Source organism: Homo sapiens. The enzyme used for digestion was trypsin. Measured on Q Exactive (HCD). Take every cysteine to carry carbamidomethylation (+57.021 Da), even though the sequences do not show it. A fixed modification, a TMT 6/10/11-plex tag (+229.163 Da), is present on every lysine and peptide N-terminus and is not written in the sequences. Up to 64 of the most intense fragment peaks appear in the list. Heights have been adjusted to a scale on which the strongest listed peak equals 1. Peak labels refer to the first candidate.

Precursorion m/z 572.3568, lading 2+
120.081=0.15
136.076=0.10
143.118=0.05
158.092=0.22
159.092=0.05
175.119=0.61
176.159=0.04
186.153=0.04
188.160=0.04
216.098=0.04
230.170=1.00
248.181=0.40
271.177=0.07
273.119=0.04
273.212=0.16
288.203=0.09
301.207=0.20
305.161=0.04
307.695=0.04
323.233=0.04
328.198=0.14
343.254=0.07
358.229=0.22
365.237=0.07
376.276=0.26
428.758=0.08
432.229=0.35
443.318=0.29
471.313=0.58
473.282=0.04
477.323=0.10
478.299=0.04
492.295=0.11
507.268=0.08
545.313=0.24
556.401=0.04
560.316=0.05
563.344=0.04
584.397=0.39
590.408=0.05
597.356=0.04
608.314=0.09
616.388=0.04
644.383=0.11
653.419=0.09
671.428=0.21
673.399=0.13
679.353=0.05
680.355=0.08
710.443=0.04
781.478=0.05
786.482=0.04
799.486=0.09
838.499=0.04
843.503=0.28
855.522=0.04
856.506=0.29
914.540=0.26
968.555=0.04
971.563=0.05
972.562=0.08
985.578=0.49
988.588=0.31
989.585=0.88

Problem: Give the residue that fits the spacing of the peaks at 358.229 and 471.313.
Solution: They sit 113.084 apart, and that matches leucine or isoleucine (L/I) (residue mass 113.084).

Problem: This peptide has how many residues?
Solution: Its length is 9 residues.

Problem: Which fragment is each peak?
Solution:
158.092 y1-NH3
175.119 y1
216.098 SQ internal
230.170 intact tag
271.177 y2-NH3
273.119 SQG internal
273.212 a1
288.203 y2
301.207 b1
328.198 y3-NH3
358.229 b2
443.318 a3
471.313 b3
473.282 y4
556.401 a4
560.316 y5
563.344 p-H2O++
584.397 b4
653.419 b5-H2O
671.428 b5
673.399 y6
781.478 b6-H2O
786.482 y7
799.486 b6
838.499 b7-H2O
843.503 y8
856.506 b7

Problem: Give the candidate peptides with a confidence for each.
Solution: AGILSQGLR
Certainty: 99%

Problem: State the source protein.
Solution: Poly [ADP-ribose] polymerase 1 (PARP1, P09874), residues 870 to 878.

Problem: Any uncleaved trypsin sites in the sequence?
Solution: There are none.